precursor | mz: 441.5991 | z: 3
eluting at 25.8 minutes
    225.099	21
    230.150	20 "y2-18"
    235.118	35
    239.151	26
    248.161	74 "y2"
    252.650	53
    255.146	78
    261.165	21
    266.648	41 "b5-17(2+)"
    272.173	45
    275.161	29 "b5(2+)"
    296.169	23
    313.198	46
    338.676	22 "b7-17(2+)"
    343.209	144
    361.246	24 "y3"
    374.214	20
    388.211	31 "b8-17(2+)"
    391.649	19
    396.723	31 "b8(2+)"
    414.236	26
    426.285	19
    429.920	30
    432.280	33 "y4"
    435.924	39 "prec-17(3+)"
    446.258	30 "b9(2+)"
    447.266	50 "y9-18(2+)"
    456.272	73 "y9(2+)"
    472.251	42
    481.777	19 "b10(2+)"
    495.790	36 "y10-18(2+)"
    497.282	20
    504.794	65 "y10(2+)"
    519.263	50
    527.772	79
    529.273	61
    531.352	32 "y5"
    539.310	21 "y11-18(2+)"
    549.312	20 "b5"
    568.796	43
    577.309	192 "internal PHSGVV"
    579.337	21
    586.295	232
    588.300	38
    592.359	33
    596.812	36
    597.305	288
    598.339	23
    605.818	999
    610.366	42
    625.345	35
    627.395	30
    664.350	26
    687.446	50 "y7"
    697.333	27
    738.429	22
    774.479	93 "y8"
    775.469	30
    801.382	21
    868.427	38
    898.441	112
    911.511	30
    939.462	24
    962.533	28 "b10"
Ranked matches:
1. KVSPHSGVVALTK 99%
Mods: none; Chemical formula: C59H103N17O17; Calculated mass: 1321.7718 Da; Precursor error: +2.8 ppm; Explained intensity: 26%; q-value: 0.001; Species: Homo sapiens; Order taken from the database: K1-S3, G7-V8, T12-K13

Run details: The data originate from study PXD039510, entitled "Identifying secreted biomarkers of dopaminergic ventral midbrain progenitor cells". Sample from Homo sapiens. Experimental condition: method: label-free LC-MS/MS, Q Exactive HF-X. Protein digestion was performed with trypsin. The peptide ions were fragmented by HCD.